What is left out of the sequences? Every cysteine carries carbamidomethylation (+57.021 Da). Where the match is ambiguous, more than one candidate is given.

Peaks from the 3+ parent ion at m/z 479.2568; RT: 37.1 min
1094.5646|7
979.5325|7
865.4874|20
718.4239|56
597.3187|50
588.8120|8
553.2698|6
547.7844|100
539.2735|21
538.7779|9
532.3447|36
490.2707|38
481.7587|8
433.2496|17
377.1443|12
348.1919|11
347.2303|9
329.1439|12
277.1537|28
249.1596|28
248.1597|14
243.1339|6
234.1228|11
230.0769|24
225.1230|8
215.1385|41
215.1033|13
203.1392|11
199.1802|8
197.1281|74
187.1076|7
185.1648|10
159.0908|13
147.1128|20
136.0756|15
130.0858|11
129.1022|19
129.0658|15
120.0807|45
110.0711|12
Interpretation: EIVDNFWGKVTK, 99%
PTMs: none
Calculated mass: 1434.7507 Da
Mass error: -1.5 ppm
Share of listed intensity explained: 72%
Backbone bonds with an ion: 9 of 11
Stretches of unproven order: E1-I2, G8-K9
Fragment assignments:
1094.5646|7 (y9+)
979.5325|7 (y8+)
865.4874|20 (y7+)
718.4239|56 (y6+)
597.3187|50 (y10++)
588.8120|8 (?)
553.2698|6 (?)
547.7844|100 (y9++)
539.2735|21 (y9-NH3++)
538.7779|9 (y9-H2O++)
532.3447|36 (y5+)
490.2707|38 (y8++)
481.7587|8 (y8-NH3++)
433.2496|17 (y7++)
377.1443|12 (int. DNF)
348.1919|11 (?)
347.2303|9 (y3+)
329.1439|12 (int. VDN)
277.1537|28 (?)
249.1596|28 (?)
248.1597|14 (y2+)
243.1339|6 (b2+)
234.1228|11 (?)
230.0769|24 (int. DN)
225.1230|8 (b2-H2O+)
215.1385|41 (a2+)
215.1033|13 (int. VD)
203.1392|11 (?)
199.1802|8 (?)
197.1281|74 (?)
187.1076|7 (int. VD-CO)
185.1648|10 (?)
159.0908|13 (W immonium)
147.1128|20 (y1+)
136.0756|15 (?)
130.0858|11 (y1-NH3+)
129.1022|19 (y1-H2O+)
129.0658|15 (?)
120.0807|45 (F immonium)
110.0711|12 (?)

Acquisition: Sample conditions: run type: standard; material: synthetic tryptic peptide pool. Instrument: Orbitrap Fusion ETD; fragmentation: HCD. Sample: chemically synthesised peptides.